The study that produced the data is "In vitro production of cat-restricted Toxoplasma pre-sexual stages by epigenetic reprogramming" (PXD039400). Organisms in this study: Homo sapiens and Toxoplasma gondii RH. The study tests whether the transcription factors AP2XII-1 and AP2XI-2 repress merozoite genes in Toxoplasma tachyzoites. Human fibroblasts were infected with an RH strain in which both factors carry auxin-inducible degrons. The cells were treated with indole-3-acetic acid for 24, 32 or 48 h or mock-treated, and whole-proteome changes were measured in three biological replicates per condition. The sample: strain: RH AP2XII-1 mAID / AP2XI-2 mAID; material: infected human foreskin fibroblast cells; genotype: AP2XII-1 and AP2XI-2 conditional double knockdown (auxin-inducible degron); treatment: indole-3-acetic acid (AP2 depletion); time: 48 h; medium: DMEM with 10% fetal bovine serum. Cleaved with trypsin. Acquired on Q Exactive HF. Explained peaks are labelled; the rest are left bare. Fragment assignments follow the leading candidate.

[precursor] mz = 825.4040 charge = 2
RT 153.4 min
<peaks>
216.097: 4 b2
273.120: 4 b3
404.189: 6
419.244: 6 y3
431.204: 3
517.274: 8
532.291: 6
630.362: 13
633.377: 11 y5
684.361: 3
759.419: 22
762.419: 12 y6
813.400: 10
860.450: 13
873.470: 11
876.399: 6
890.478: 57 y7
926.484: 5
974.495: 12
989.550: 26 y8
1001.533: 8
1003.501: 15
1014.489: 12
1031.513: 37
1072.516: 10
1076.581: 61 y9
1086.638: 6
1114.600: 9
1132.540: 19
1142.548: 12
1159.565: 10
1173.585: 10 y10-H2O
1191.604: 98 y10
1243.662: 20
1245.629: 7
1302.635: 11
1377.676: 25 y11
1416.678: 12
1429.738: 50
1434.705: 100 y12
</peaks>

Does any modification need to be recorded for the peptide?
No.

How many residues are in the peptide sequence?
Residues: 14.

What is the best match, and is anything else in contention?
SQGWDSVQETIMIR (prob. 99%)
Probably co-isolated: IAQLEEELEEEQGNTELINDR/3 at m/z 824.73, with 404.189 -> y3; 517.274 -> y4; 630.362 -> y5; 684.361 -> b6; 813.400 -> b7; 860.450 -> y7; 926.484 -> b8; 974.495 -> y8; 1031.513 -> y9; 1159.565 -> y10